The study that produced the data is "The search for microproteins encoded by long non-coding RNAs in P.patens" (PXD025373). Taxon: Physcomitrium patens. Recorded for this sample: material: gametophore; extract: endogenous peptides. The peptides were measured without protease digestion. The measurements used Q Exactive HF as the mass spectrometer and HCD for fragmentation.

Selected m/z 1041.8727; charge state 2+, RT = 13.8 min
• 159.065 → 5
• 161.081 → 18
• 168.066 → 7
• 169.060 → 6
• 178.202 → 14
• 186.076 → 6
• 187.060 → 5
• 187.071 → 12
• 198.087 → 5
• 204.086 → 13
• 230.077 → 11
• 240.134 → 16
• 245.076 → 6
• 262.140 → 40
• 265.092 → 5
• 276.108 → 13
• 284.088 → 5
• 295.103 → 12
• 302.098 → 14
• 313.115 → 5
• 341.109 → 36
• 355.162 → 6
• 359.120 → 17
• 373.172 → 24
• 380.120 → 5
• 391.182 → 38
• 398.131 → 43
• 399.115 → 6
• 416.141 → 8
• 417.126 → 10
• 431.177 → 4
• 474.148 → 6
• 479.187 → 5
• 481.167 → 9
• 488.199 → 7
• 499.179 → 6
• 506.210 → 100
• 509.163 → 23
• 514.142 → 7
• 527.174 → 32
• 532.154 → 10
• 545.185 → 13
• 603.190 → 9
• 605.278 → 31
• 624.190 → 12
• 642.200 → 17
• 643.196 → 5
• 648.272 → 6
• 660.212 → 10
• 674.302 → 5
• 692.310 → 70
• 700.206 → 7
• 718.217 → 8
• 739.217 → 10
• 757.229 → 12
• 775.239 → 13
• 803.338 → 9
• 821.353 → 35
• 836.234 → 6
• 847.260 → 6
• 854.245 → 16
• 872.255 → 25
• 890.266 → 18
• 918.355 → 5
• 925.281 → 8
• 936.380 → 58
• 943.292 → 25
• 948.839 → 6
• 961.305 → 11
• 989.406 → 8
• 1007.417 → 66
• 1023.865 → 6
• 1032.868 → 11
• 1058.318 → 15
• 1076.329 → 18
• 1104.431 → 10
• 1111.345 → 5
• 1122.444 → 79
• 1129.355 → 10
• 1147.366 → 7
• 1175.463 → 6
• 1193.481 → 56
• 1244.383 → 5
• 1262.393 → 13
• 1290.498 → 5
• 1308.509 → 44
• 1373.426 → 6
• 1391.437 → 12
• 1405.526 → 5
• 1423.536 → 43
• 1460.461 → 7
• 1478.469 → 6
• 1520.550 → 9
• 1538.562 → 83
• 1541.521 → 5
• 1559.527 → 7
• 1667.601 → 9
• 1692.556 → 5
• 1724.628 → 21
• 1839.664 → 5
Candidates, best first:
* EGGDGEDDDADADESVDEKD - 99%
Modifications: none
Elemental formula: C78H115N21O46
Precursor mass error: +0.2 ppm
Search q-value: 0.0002
Protein match: Protein disulfide-isomerase (LOC112275022, A0A2K1IN50)
Residues: 49-68
Measured neutral mass: 2081.731 Da
Annotated peaks: 506.210 -> y4, 1538.562 -> y14, 1122.444 -> y10, 692.310 -> y6, 1007.417 -> y9, 936.380 -> y8, 1193.481 -> y11, 1308.509 -> y12, 1423.536 -> y13, 398.131 -> b5-H2O, 262.140 -> y2, 391.182 -> y3, 341.109 -> b4-H2O, 821.353 -> y7, 527.174 -> b6-H2O, 605.278 -> y5, 872.255 -> b9-H2O, 943.292 -> b10-H2O, 373.172 -> y3-H2O, 1724.628 -> y16, 890.266 -> b9, 1076.329 -> b11, 642.200 -> b7-H2O, 359.120 -> b4, 1058.318 -> b11-H2O, 302.098 -> internal DGE, 545.185 -> b6, 775.239 -> b8, 1262.393 -> b13, 187.071 -> b2, 757.229 -> b8-H2O, 1391.437 -> b14, 961.305 -> b10, 230.077 -> internal GGD, 1032.868 -> precursor-H2O 2+, 417.126 -> internal DGED, 1104.431 -> y10-H2O, 660.212 -> b7, 1129.355 -> b12-H2O, 803.338 -> y7-H2O, 1667.601 -> y15, 1520.550 -> y14-H2O, 416.141 -> b5, 989.406 -> y9-H2O, 1147.366 -> b12, 488.199 -> y4-H2O, 1460.461 -> b15-H2O, 1559.527 -> b16-H2O, 245.076 -> internal ED, 1373.426 -> b14-H2O, 948.839 -> y18 2+, 1478.469 -> b15, 169.060 -> b2-H2O, 1175.463 -> y11-H2O, 284.088 -> internal DGE-H2O, 1692.556 -> b17, 1244.383 -> b13-H2O, 674.302 -> y6-H2O, 1405.526 -> y13-H2O, 1290.498 -> y12-H2O, 1839.664 -> y17, 431.177 -> internal DESV